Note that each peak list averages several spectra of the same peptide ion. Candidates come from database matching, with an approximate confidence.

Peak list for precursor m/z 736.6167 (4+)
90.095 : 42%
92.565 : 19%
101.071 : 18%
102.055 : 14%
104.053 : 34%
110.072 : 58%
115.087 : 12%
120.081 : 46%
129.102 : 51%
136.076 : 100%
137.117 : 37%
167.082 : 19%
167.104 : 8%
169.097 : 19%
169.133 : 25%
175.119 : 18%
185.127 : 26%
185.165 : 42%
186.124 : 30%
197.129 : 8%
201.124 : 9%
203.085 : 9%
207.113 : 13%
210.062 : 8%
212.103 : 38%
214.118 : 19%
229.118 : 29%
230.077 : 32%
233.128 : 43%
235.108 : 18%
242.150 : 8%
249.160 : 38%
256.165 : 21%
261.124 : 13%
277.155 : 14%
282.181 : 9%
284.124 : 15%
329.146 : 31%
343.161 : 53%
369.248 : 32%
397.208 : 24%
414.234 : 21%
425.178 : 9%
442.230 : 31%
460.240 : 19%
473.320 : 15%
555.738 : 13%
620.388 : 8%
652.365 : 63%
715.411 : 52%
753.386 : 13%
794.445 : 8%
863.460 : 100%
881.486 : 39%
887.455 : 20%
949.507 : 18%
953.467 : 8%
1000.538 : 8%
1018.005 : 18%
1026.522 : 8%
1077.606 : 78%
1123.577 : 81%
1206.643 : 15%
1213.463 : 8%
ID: IDNVLVC(+57.02)PNSNCISHAEPVSSSFAVRK
ID confidence: 90%
Modified residues: carbamidomethylation on C7
Calculated monoisotopic mass: 2942.4379 Da
Share of listed intensity explained: 31%
Source protein: Aspartate carbamoyltransferase regulatory chain (pyrI, P0A7F3)
Protein's organism: Escherichia coli
Residues the ladder does not order: I1-D2, L5-A16, P18-V19, A24-K27
Fragment annotation:
imm E 102.055
imm H 110.072
imm F 120.081
y1-H2O+ 129.102
a2+ 201.124
b2+ 229.118
int. DNV 329.146
b3+ 343.161
int. AEPV 397.208
a4+ 414.234
int. SHAE 425.178
b4+ 442.230
y4+ 473.320
y5+ 620.388
y7+ 794.445
y8+ 881.486
y10+ 1077.606
y11+ 1206.643

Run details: The biological material was derived from Escherichia coli. Frag. method: HCD.